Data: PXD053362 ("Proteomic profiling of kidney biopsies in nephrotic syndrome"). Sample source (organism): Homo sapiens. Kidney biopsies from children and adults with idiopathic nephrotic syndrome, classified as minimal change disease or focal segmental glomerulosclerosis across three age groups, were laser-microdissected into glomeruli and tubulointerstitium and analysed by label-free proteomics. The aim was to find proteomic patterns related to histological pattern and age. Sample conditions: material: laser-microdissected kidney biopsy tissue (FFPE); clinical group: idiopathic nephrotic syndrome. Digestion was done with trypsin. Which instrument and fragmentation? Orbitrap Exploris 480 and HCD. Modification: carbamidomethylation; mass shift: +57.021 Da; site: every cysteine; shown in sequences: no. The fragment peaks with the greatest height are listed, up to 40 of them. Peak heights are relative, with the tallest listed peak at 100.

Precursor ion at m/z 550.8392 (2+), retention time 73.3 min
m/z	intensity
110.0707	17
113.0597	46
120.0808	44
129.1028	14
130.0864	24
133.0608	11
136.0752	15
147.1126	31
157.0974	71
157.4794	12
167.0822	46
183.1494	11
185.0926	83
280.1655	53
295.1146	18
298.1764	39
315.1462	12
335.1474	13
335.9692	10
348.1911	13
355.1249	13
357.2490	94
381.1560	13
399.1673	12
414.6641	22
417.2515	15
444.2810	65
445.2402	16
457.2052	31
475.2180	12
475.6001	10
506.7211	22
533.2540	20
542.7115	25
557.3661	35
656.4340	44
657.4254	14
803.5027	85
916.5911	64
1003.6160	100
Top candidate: PSLFVLSPIK
Posterior probability: 99%
Competing matches: none close
Modified residues: none | Elemental formula: C54H89N11O13 | Monoisotopic mass: 1099.6641 Da | Precursor error: -0.3 ppm | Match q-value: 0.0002 | From protein: Synaptopodin (SYNPO, Q8N3V7) | Protein positions: 813-822 | Species: Homo sapiens | Precursor neutral mass: 1099.664 Da | Residues whose order the peaks leave open: P8-I9
Fragment matches:
110.0707	17	n/a
113.0597	46	n/a
120.0808	44	Imm-F
129.1028	14	y1-H2O
130.0864	24	y1-NH3
133.0608	11	n/a
136.0752	15	n/a
147.1126	31	y1
157.0974	71	a2
157.4794	12	n/a
167.0822	46	b2-H2O
183.1494	11	n/a
185.0926	83	b2
280.1655	53	b3-H2O
295.1146	18	n/a
298.1764	39	b3
315.1462	12	n/a
335.1474	13	n/a
335.9692	10	n/a
348.1911	13	int. SLF
355.1249	13	n/a
357.2490	94	y3
381.1560	13	n/a
399.1673	12	n/a
414.6641	22	n/a
417.2515	15	a4
444.2810	65	y4
445.2402	16	b4
457.2052	31	n/a
475.2180	12	n/a
475.6001	10	n/a
506.7211	22	n/a
533.2540	20	n/a
542.7115	25	n/a
557.3661	35	y5
656.4340	44	y6
657.4254	14	n/a
803.5027	85	y7
916.5911	64	y8
1003.6160	100	y9